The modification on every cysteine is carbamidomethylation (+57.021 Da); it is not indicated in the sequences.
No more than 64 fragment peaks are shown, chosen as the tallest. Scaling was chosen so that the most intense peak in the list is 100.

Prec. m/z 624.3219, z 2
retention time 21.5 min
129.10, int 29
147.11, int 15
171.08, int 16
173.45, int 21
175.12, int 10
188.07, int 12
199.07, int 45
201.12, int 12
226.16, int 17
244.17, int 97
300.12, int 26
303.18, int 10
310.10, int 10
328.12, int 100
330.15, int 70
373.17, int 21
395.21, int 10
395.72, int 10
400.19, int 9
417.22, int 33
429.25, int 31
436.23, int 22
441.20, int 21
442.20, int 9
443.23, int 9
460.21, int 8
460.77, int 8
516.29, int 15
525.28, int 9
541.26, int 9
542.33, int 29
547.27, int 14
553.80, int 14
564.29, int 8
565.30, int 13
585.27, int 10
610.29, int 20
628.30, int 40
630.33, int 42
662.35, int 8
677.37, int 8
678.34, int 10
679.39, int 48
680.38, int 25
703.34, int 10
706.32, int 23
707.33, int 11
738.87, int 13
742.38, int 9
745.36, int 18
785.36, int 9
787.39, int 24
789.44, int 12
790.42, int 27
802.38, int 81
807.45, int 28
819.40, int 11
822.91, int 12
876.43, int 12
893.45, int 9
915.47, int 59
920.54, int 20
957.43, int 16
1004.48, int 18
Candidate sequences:
  (+26)-DGEIQHLGQPK	80%
  another sequence or form	20%
Observed mass: 1246.629 Da
Annotation: 129.10 is y1-H2O | 147.11 is y1 | 171.08 is a2 | 199.07 is b2 | 226.16 is y2-H2O | 244.17 is y2 | 300.12 is a3 | 310.10 is b3-H2O | 328.12 is b3 | 395.72 is y7-NH3++ | 429.25 is y4 | 436.23 is int QHLG | 441.20 is b4 | 460.77 is y8++ | 516.29 is y9-H2O++ | 542.33 is y5 | 553.80 is y10++ | 679.39 is y6 | 706.32 is b6 | 790.42 is y7-NH3 | 807.45 is y7 | 819.40 is b7 | 876.43 is b8 | 920.54 is y8 | 1004.48 is b9

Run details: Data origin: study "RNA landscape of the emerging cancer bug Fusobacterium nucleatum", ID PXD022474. Organism: Fusobacterium nucleatum subsp. nucleatum ATCC 23726. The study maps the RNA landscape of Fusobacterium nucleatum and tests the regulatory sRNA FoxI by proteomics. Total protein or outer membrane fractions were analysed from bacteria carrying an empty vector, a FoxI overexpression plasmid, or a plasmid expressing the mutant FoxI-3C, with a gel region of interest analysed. Recorded for this sample: strain: ATCC 23726. Digestion: trypsin. Instrument: Orbitrap Fusion; fragmentation: HCD.